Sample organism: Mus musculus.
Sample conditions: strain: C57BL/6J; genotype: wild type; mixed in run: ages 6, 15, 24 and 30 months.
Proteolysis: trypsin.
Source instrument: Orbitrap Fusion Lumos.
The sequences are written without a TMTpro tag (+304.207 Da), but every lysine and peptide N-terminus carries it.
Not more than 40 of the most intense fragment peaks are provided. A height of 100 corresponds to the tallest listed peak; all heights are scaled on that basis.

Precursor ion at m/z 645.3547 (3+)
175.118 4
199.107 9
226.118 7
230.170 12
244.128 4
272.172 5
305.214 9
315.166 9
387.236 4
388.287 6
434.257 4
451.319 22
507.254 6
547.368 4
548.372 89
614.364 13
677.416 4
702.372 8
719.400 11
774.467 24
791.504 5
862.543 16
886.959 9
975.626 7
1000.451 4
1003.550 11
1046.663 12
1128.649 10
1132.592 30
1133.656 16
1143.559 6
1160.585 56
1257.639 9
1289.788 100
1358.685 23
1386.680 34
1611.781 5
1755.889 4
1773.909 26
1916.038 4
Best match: EREPGSAEPEPK (high, 99%)
Modified residues: only the fixed ones
Calculated mass: 1933.0402 Da
Bond coverage: 6 of 11
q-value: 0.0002
Source protein: OTU domain-containing protein 4 (Otud4, B2RRE7)
Residues: 965-976
Protein's organism: Mus musculus
Order not fixed by the main ion series: R2-E3, P4-E8
Fragment ions: 451.319 [y1], 548.372 [y2], 677.416 [y3], 774.467 [y4], 434.257 [b1], 719.400 [b3], 1160.585 [b8], 1257.639 [b9], 1386.680 [b10], 702.372 [b3-NH3], 1143.559 [b8-NH3], 1132.592 [a8], 1358.685 [a10], 305.214 [intact tag]